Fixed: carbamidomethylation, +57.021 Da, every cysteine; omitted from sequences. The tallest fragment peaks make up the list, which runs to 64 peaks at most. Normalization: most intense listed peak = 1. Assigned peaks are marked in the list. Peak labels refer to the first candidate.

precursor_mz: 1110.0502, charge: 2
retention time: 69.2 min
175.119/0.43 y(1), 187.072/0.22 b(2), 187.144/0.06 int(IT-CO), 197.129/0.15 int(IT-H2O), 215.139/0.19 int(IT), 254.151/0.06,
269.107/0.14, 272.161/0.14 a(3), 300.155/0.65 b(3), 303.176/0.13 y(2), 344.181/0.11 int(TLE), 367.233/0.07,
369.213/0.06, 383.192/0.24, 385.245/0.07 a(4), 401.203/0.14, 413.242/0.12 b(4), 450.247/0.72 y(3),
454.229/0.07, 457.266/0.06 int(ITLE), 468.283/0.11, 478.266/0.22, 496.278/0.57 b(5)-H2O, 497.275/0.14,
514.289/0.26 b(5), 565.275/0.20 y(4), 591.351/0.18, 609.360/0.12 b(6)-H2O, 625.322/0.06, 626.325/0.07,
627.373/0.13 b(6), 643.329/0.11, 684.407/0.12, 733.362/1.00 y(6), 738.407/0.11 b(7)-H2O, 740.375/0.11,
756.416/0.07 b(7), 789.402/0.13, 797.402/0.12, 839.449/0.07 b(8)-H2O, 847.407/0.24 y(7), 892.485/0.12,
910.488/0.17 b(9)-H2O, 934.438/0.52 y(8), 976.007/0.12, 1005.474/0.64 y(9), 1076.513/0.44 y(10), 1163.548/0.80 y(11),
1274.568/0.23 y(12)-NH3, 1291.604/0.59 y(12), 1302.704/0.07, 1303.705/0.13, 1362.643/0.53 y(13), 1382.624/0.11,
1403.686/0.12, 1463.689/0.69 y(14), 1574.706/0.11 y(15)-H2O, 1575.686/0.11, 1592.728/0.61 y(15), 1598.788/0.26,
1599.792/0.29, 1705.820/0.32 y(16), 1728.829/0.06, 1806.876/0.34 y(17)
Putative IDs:
- EGLITLETAQSAASNPADFQR, 0.50
- EGIITLETAQSAASNPADFQR, 0.50
Precursor neutral mass: 2218.086 Da

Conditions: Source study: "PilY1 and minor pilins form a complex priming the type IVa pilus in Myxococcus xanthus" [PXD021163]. The sample derives from Myxococcus xanthus DK 1622. Sample conditions: strain: DK1622 derivative. The digest was prepared with trypsin. The spectra were recorded on Q Exactive.